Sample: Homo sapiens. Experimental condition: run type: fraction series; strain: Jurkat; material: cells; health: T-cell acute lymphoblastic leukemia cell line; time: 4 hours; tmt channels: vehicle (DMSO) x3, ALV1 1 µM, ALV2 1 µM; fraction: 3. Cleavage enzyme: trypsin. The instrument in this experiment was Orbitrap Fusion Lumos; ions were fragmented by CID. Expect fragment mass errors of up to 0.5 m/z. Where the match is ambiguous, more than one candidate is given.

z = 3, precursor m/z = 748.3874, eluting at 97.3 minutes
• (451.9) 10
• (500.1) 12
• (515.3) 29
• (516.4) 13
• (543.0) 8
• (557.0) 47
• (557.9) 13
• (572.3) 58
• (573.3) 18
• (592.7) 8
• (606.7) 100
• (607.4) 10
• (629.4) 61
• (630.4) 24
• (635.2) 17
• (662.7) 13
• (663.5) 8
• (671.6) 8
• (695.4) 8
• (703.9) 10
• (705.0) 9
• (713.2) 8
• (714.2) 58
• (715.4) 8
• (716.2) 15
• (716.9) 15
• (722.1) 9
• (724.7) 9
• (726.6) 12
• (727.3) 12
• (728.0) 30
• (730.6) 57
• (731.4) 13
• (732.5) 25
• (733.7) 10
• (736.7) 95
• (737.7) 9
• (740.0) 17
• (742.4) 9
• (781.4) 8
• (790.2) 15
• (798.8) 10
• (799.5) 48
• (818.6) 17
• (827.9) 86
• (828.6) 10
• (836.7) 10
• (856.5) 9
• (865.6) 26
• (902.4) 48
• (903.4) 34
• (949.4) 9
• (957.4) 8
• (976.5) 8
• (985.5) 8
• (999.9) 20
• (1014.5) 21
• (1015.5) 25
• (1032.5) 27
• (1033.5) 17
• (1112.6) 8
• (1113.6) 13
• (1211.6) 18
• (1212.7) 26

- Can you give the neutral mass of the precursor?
  2242.140 Da [(m/z − 1.00728) × 3].

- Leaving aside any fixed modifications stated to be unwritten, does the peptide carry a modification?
  Yes, the peptide bears a TMT 6/10/11-plex tag on the N-terminus, carbamidomethylation on C3 and carbamidomethylation on C6.

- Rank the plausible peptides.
  [TMT6plex]-PAC[Carbamidomethyl]ALC[Carbamidomethyl]PLVGGTSTGGPATAR, 99%

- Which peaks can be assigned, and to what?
  515.3  y5
516.4  y5 iso1
557.0  b8^2
572.3  y6
573.3  y6 iso1
629.4  y7 or b4
671.6  y15^2
714.2  b12^2
730.6  y8
731.4  y8 iso1
742.4  b5
836.7  b15^2
902.4  b6
903.4  b6 iso1
957.4  y11-18
1032.5  y12
1033.5  y12 iso1
1112.6  b8
1211.6  b9

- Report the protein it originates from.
  E3 ubiquitin-protein ligase TRIM56 (TRIM56, Q9BRZ2), residues 99 to 119.

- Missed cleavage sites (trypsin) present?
  Count: 0.

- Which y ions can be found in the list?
  y5, y6, y8, y12 and y15.